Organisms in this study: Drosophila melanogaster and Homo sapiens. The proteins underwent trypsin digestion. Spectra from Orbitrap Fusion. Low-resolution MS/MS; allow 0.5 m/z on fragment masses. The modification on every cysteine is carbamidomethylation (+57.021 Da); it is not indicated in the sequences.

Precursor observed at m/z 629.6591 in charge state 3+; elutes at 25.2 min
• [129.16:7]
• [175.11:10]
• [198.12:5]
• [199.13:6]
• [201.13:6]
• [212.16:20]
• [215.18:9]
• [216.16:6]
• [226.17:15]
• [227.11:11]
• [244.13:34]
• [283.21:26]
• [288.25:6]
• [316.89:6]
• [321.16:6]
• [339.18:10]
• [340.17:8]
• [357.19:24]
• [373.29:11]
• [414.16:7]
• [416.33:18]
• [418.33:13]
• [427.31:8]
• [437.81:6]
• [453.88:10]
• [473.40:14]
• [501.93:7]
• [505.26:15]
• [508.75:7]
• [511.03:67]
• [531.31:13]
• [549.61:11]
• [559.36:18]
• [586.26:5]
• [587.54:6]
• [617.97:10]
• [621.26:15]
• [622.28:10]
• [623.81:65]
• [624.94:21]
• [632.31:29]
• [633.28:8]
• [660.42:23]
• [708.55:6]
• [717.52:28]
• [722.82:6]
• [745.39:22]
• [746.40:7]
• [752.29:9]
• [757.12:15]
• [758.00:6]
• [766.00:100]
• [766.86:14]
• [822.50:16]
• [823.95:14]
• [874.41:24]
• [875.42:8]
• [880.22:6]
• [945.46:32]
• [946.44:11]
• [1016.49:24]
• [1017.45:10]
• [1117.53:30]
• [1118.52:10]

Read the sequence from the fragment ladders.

The neutral mass is 1885.955 Da for the 3+ precursor at m/z 629.6591.

y series, reading in from the C-terminus, initial value water plus a proton (19.018):
y1 175.11: +156.09 = R
y2 288.25: +113.14 = L/I
y3 416.33: +128.08 = K/Q
y4 531.31: +114.98 = D
y5 632.31: +101.00 = T
y6 745.39: +113.08 = L/I
y7 874.41: +129.02 = E
y8 945.46: +71.05 = A
y9 1016.49: +71.03 = A
y10 1117.53: +101.04 = T
Final y -> MH+: 769.43 = a stretch that the mass alone does not identify

From a start of one proton (1.007), the b ions read from the N-terminal end:
b2 244.13: +243.12 = tentatively D + K/Q, or E + N, or G + W, or R + S, order unknown
b3 357.19: +113.06 = L/I

Across the two ladders, b 357.19 to the complement of y 1117.53: 413.25 = a stretch that the mass alone does not identify

So far the sequence reads [243.12 Da]L[413.25 Da]TAAELTD(K/Q)LR, with masses in place of the unread parts. Mass does not tell L from I, so L stands for either.

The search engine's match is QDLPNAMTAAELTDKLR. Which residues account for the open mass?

Gap 243.12 -> QD (243.086)
Gap 413.25 -> PNAM (413.173)
The peptide's calculated mass is 1885.957 Da.

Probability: 0.99
Labelled peaks:
y1 175.11
b2 244.13
y2 288.25
b3 357.19
y6²⁺ or y10³⁺ 373.29
y3 416.33
b8-H2O²⁺ 427.31
y7²⁺ 437.81
y8²⁺ 473.40
y9²⁺ 508.75
y14³⁺ 511.03
y4 531.31
y10²⁺ 559.36
b6-H2O 621.26
p-H2O³⁺ 623.81
y5 632.31
y5 iso1 633.28
y12²⁺ 660.42
y13-H2O²⁺ 708.55
y13²⁺ 717.52
y6 745.39
y6 iso1 746.40
b7-H2O 752.29
y14²⁺ 766.00
y15²⁺ 822.50
y7 874.41
y7 iso1 875.42
y8 945.46
y8 iso1 946.44
y9 1016.49
y9 iso1 1017.45
y10 1117.53
y10 iso1 1118.52